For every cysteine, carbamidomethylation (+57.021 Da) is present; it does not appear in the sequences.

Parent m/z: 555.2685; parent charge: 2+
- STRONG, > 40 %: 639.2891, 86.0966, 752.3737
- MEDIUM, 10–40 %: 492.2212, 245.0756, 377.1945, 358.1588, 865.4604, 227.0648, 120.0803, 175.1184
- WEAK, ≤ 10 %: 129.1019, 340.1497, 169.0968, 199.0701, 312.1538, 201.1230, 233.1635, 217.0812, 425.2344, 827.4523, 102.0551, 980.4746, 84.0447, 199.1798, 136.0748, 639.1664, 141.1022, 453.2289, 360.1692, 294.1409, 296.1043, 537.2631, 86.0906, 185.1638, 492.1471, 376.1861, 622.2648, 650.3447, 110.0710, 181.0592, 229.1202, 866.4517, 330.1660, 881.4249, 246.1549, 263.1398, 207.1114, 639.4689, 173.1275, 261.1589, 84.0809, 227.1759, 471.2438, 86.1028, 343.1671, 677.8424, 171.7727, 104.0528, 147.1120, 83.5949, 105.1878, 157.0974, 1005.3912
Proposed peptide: EDLLFDMAR - 99%
Molecular formula: C48H76N12O16S; Calculated monoisotopic mass: 1108.5223 Da; Cleavages seen: 8 of 8; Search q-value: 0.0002; Protein match: Adenylyl-sulfate reductase subunit alpha (aprA, A0A9E4N5I0); Measured neutral mass: 1108.522 Da
Peak annotations: y1 (175.1184), y2 (246.1549), y3 (377.1945), y4 (492.2212), y5 (639.2891), y6 (752.3737), y7 (865.4604), y8 (980.4746), b2 (245.0756), b3 (358.1588), b4 (471.2438), y3-NH3 (360.1692), y5-NH3 (622.2648), b2-H2O (227.0648), b3-H2O (340.1497), b4-H2O (453.2289), a1 (102.0551), a2 (217.0812), a3 (330.1660), int LL-CO (199.1798), int LL (227.1759), int LF-CO (233.1635), int LF (261.1589), int LFD (376.1861), E-H2O immonium (84.0447), L/I immonium (86.0966), M immonium (104.0528), F immonium (120.0803)

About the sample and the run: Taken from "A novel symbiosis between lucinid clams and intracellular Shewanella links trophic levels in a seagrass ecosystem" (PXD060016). Metaproteomic study of gill tissue from the lucinid clam Loripes orbiculatus collected in intertidal seagrass meadows at two sites, characterising the sulfur-oxidizing symbiont and a novel intracellular Shewanella symbiont. Twenty specimens (10 per site) were analysed. Gill proteins extracted in SDT buffer and digested with trypsin by FASP; 800 ng of peptides separated on a 75 cm C18 column with a 140 min gradient; Q Exactive HF data-dependent top-15 HCD acquisition. Conditions of this sample: organism: Loripes orbiculatus with symbionts (Candidatus Thiodiazotropha taylori, Shewanella sp.); material: gill tissue; setting: intertidal seagrass sediment. The enzyme used for digestion was trypsin. The fragmentation method was HCD, and the measurements were made on Q Exactive HF.